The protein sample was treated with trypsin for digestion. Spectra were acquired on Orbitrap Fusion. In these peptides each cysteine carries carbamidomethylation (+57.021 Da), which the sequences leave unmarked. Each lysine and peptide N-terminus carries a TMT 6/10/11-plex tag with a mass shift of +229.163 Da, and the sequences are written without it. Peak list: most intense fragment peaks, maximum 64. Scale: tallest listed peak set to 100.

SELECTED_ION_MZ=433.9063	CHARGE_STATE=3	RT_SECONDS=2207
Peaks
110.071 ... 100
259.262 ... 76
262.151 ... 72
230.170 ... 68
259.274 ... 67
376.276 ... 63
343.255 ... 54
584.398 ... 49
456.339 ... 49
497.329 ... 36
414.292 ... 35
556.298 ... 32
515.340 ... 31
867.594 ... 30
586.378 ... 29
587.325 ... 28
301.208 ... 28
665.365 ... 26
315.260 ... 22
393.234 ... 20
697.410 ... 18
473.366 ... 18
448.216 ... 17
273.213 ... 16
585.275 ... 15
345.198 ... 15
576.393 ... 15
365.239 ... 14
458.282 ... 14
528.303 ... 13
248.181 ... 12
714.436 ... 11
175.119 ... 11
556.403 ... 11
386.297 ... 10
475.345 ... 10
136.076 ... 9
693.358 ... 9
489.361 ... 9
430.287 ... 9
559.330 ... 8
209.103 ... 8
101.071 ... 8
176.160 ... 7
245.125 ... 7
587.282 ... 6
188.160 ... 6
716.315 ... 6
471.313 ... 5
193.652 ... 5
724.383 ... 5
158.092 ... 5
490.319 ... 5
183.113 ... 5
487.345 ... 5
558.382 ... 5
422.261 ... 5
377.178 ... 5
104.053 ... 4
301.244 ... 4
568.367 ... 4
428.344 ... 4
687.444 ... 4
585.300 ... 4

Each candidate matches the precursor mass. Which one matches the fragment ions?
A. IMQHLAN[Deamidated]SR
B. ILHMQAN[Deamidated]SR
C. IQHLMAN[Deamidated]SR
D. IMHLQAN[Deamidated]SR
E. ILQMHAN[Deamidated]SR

E; ILQMHAN[Deamidated]SR.

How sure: confident, 99%
Identified fragments: {"imm. H": 110.071, "y2": 262.151, "intact tag": 230.170, "b1": 343.255, "b3": 584.398, "b2": 456.339, "a1": 315.260, "y4": 448.216, "y5": 585.275, "y1": 175.119, "a3": 556.403, "imm. Q": 101.071, "y2-NH3": 245.125, "y6": 716.315, "y1-NH3": 158.092, "y3": 377.178, "imm. M": 104.053, "a2": 428.344}